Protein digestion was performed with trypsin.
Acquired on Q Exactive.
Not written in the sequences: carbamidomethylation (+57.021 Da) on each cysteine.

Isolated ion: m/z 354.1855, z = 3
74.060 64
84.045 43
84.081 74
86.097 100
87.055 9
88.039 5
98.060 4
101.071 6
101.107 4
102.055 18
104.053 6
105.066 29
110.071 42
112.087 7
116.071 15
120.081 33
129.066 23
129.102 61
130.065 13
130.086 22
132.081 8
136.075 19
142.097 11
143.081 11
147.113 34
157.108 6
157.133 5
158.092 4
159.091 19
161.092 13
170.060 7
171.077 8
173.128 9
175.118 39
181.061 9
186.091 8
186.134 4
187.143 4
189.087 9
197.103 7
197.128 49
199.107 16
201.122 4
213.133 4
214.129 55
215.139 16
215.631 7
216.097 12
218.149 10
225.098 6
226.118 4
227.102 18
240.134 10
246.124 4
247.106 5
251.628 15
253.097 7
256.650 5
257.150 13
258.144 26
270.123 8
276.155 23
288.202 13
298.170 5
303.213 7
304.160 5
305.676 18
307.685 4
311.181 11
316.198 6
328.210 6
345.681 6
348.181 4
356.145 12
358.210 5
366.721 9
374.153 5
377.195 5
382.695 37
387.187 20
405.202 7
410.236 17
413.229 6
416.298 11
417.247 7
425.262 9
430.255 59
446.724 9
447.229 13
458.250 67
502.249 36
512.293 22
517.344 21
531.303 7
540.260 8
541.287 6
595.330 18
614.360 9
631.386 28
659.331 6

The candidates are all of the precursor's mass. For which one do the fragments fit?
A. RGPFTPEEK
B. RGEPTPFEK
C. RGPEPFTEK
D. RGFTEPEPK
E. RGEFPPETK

Which one? A, RGPFTPEEK. Matched b and y ion counts: 9 for A, 4 for B, 5 for C, 3 for D and 3 for E.

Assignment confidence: 99%
Fragment ions: 84.081 (Imm-K-NH3), 458.250 (b4), 74.060 (y1 2+), 129.102 (y1-H2O), 430.255 (a4), 214.129 (b2), 84.045 (Imm-E-H2O), 502.249 (y4), 147.113 (y1), 120.081 (Imm-F), 258.144 (y2-H2O), 276.155 (y2), 130.086 (y1-NH3), 387.187 (y3-H2O), 102.055 (Imm-E), 251.628 (y4 2+), 356.145 (int PEE), 311.181 (b3), 112.087 (Imm-R-NH3), 405.202 (y3), 197.103 (b2-NH3), 541.287 (b5-H2O), 186.134 (a2), 348.181 (precursor-H2O 3+), 101.107 (Imm-K)